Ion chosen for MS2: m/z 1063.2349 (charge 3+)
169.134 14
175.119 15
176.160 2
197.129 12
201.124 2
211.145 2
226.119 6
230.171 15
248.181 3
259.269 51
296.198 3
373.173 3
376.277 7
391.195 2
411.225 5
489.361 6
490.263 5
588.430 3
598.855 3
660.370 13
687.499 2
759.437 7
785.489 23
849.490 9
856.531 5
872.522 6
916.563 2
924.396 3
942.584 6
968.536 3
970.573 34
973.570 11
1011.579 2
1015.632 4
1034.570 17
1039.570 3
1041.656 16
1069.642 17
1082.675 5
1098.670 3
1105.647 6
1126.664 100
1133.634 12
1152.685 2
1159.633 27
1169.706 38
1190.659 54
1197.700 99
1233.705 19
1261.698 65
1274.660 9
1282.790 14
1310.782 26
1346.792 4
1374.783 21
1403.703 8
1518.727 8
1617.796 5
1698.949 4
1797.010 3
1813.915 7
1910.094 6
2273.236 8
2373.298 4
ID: [TMT6plex]-M[Oxidation]K[TMT6plex]DANVGAIPVVDEDGETLVGIVTDR - 99%
Mods: a TMT 6/10/11-plex tag on the N-terminus, oxidation on M1 and a TMT 6/10/11-plex tag on K2; Molecular formula: C131[13C]8H233N33[15N]2O47S; Precursor error: -0.6 ppm; Protein match: Uncharacterized protein YlbB (ylbB, O34682); Residues: 28-53; Taxon: Bacillus subtilis; Measured neutral mass: 3186.683 Da; Stretches of unproven order: M1-D3, A4-N5, P10-V11, G16-E17, G21-I22, T24-D25
What each peak is:
169.134 14 ?
175.119 15 y1
176.160 2 ?
197.129 12 ?
201.124 2 ?
211.145 2 ?
226.119 6 ?
230.171 15 tag ion
248.181 3 ?
259.269 51 ?
296.198 3 internal-PVV
373.173 3 ?
376.277 7 ?
391.195 2 y3
411.225 5 internal-PVVD
489.361 6 ?
490.263 5 y4
588.430 3 ?
598.855 3 ?
660.370 13 y6
687.499 2 ?
759.437 7 y7
785.489 23 b3-CH4SO
849.490 9 b3
856.531 5 b4-CH4SO
872.522 6 y8
916.563 2 ?
924.396 3 ?
942.584 6 ?
968.536 3 ?
970.573 34 b5-CH4SO
973.570 11 y9
1011.579 2 ?
1015.632 4 ?
1034.570 17 b5
1039.570 3 ?
1041.656 16 ?
1069.642 17 b6-CH4SO
1082.675 5 ?
1098.670 3 ?
1105.647 6 a6
1126.664 100 b7-CH4SO
1133.634 12 b6
1152.685 2 ?
1159.633 27 y11
1169.706 38 ?
1190.659 54 b7
1197.700 99 b8-CH4SO
1233.705 19 a8
1261.698 65 b8
1274.660 9 y12
1282.790 14 ?
1310.782 26 b9-CH4SO
1346.792 4 a9
1374.783 21 b9
1403.703 8 y13
1518.727 8 y14
1617.796 5 y15
1698.949 4 ?
1797.010 3 ?
1813.915 7 y17
1910.094 6 ?
2273.236 8 ?
2373.298 4 ?

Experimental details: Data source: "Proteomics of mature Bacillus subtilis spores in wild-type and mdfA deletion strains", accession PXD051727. The sample originates from Bacillus subtilis PY79. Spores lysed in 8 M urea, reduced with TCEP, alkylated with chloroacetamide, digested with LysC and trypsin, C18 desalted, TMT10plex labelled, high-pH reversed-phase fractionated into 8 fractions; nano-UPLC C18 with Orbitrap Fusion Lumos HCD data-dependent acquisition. Sample conditions: strain: PY79; material: mature spores; extract: high pH reversed-phase peptide fraction; fraction: 2. The protease here was trypsin.